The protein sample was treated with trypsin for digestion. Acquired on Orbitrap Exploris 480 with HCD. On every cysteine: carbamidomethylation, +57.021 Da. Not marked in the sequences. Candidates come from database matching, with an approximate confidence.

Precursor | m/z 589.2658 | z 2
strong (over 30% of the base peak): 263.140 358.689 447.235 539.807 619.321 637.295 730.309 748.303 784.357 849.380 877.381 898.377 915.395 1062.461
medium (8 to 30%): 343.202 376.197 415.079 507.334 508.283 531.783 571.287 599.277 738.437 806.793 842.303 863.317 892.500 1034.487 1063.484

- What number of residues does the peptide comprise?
  The peptide has 10 residues.

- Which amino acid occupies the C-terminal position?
  The residue is proline (P).

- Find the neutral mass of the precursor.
  In daltons, 1176.517, from (m/z − 1.00728) × 2.

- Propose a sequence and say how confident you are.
  NAGAWHFMFP
Est. probability: 99%
Competing matches: none in contention

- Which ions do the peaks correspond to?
  y2	263.140
b7	784.357
b8-NH3	898.377
b8	915.395
b9	1062.461
y9	1063.484

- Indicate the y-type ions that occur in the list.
  y2 and y9.

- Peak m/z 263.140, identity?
  m/z 263.140, ion y2, the last 2 residues (FP), charge 1+.

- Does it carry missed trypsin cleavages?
  Count: 0.

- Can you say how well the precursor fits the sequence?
  Against the calculated m/z of 589.2660, the error is -0.4 ppm.